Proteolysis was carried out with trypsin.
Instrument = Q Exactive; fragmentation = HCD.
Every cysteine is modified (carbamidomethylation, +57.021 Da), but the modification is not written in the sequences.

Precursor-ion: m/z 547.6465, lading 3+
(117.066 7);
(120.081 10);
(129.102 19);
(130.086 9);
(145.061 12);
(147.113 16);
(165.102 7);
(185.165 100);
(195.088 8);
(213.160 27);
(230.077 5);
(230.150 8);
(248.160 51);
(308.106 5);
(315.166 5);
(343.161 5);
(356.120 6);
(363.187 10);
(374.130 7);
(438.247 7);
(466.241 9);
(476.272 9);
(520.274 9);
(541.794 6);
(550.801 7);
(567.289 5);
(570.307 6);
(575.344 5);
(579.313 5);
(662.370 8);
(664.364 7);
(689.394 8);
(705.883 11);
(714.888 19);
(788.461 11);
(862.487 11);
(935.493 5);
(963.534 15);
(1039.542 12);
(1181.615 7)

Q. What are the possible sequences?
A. VITGLGHTSLSVLDTK (near certain, 99%)

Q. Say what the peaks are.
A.
- 129.10: y1-H2O+
- 130.09: y1-NH3+
- 147.11: y1+
- 185.17: a2+
- 195.09: GH internal
- 213.16: b2+
- 230.15: y2-H2O+
- 248.16: y2+
- 363.19: y3+
- 476.27: y4+
- 541.79: y10-H2O++
- 550.80: y10++
- 570.31: y11-H2O++
- 575.34: y5+
- 579.31: y11++
- 662.37: y6+
- 664.36: y13++
- 705.88: y14-H2O++
- 714.89: y14++
- 862.49: y8+
- 963.53: y9+

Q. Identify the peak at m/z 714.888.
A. Peak at m/z 714.888, assigned y14++: the last 14 residues (TGLGHTSLSVLDTK), charge 2+.